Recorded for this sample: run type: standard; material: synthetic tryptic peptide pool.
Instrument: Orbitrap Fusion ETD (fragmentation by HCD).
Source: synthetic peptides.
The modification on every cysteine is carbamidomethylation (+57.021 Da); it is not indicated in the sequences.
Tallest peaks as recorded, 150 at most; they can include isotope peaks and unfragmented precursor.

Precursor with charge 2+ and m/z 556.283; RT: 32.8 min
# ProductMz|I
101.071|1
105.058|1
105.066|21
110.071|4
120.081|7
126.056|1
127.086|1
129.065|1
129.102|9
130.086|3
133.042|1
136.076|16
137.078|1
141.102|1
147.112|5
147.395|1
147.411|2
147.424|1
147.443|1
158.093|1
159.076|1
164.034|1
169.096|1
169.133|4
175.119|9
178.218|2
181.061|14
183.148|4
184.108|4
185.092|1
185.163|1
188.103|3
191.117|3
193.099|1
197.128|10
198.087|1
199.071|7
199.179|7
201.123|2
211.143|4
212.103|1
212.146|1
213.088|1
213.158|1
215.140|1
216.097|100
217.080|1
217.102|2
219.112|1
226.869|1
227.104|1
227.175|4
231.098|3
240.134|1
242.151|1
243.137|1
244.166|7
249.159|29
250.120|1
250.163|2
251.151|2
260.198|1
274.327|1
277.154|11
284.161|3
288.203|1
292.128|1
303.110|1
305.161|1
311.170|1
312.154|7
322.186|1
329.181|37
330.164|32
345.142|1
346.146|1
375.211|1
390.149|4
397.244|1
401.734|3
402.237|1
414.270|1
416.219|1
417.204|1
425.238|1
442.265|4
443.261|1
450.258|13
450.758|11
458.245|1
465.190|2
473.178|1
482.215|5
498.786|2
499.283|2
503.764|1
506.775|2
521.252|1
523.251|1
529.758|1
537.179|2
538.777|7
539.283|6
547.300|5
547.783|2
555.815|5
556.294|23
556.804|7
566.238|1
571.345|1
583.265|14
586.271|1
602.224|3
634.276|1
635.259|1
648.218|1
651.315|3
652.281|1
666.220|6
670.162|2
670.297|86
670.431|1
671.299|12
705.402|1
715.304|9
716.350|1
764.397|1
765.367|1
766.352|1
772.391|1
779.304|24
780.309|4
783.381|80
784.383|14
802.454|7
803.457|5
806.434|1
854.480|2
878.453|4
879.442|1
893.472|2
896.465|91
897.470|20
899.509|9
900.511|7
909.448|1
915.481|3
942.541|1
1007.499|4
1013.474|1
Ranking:
1) SQLLSTCFR | firm
Modifications: only the fixed ones; Monoisotopic mass: 1110.5492 Da; Matched intensity: 55%; Bond coverage: 7 of 8; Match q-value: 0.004; Residues whose order the peaks leave open: S1-Q2
Fragment ions: 101.07 imm. Q, 120.08 imm. F, 133.04 imm. C(cam), 158.09 y1-NH3, 175.12 y1, 188.10 a2, 198.09 b2-H2O, 199.07 b2-NH3, 199.18 internal LL-CO, 201.12 internal LS, 216.10 b2, 217.10 b2 13C, 227.18 internal LL, 242.15 internal QL, 305.16 y2-NH3, 311.17 b3-H2O, 312.15 b3-NH3, 322.19 y2, 329.18 b3, 414.27 a4, 425.24 b4-NH3, 442.27 b4, 443.26 b4 13C, 465.19 y3-NH3, 482.22 y3, 503.76 y8-H2O++, 566.24 y4-NH3, 583.27 y4, 652.28 y5-H2O, 670.30 y5, 671.30 y5 13C, 765.37 y6-H2O, 766.35 y6-NH3, 783.38 y6, 784.38 y6 13C, 878.45 y7-H2O, 879.44 y7-NH3, 896.47 y7, 897.47 y7 13C, 1007.50 y8-NH3